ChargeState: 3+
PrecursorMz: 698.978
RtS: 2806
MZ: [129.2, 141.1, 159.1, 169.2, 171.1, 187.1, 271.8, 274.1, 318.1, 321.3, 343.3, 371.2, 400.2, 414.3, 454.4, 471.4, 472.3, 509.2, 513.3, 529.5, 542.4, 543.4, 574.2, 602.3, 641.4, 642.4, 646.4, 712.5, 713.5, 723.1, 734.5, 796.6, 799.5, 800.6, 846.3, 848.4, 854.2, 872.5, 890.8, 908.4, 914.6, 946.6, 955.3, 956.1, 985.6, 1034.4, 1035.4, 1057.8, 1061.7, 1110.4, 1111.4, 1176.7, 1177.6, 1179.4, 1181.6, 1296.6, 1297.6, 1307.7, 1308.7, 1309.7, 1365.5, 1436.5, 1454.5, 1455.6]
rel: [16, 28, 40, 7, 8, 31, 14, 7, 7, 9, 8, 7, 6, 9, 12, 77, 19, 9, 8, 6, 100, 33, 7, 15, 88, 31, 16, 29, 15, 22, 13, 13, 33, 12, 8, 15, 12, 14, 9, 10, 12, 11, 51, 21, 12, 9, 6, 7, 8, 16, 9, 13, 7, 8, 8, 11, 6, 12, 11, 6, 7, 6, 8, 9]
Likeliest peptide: GESDDFHMDFDSAVAPRAK
Estimated confidence: confident, 99%
Modified residues: none; Molecular formula: C89H131N25O32S; Monoisotopic mass: 2093.9113 Da; Source protein: DNA topoisomerase 2-alpha (TOP2A, P11388); Location: 1493-1511; Taxon: Homo sapiens; Neutral mass: 2093.912 Da; Order taken from the database: G1-E2, P16-K19
Ions assigned:
  129.2 y1-18
  159.1 a2
  169.2 b2-18
  187.1 b2
  271.8 y5^2
  274.1 b3
  321.3 y6^2
  371.2 b4-18
  400.2 y8^2
  454.4 y4-17
  471.4 y4
  472.3 y4 iso1
  542.4 y5
  543.4 y5 iso1
  641.4 y6
  642.4 y6 iso1
  712.5 y7
  713.5 y7 iso1
  723.1 y13^2
  796.6 y14^2
  799.5 y8
  800.6 y8 iso1
  854.2 y15^2
  914.6 y9
  955.3 y17^2
  1034.4 b9
  1035.4 b9 iso1
  1061.7 y10
  1176.7 y11
  1177.6 y11 iso1
  1181.6 b10
  1296.6 b11
  1297.6 b11 iso1
  1307.7 y12
  1308.7 y12 iso1
  1365.5 b12-18
  1436.5 b13-18
  1454.5 b13
  1455.6 b13 iso1

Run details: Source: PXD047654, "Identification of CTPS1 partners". In terms of species, the sample is from Homo sapiens. Experimental condition: strain: HEK293T; material: cells; extract: GFP-Trap immunoprecipitate, on-bead tryptic digest. Protein cleavage by trypsin. Data were collected with HCD fragmentation on Orbitrap Fusion. The fragment scans are low resolution (about ±0.5 m/z).